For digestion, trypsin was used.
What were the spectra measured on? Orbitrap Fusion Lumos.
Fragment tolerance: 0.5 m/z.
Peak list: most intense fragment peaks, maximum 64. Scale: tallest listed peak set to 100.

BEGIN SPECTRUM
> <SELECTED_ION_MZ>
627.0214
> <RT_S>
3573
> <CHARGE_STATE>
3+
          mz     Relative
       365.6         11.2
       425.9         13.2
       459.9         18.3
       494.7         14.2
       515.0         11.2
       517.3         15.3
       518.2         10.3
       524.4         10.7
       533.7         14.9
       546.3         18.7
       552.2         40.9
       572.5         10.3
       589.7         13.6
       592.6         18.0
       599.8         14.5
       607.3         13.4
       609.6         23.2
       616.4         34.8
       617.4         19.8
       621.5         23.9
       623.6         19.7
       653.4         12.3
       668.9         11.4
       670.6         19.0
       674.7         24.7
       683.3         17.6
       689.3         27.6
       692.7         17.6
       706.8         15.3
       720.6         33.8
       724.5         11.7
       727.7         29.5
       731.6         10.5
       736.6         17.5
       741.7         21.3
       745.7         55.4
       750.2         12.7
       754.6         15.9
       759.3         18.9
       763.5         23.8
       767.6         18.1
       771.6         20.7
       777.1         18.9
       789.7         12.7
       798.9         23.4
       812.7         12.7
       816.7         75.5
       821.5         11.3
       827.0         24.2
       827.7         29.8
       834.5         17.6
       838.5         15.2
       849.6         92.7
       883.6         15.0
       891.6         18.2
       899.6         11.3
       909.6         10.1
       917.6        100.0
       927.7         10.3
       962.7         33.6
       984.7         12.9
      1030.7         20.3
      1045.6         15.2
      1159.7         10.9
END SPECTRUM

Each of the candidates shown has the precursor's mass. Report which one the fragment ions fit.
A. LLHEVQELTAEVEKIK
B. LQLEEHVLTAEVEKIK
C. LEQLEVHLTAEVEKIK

A, LLHEVQELTAEVEKIK.

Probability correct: 99%
Peak identities: [(616.4, "y5"), (623.6, "b11-H2O^2"), (720.6, "b6"), (745.7, "y6"), (816.7, "y7"), (821.5, "a7"), (827.0, "y14^2"), (849.6, "b7"), (883.6, "y15^2"), (917.6, "y8"), (962.7, "b8"), (1030.7, "y9"), (1159.7, "y10")]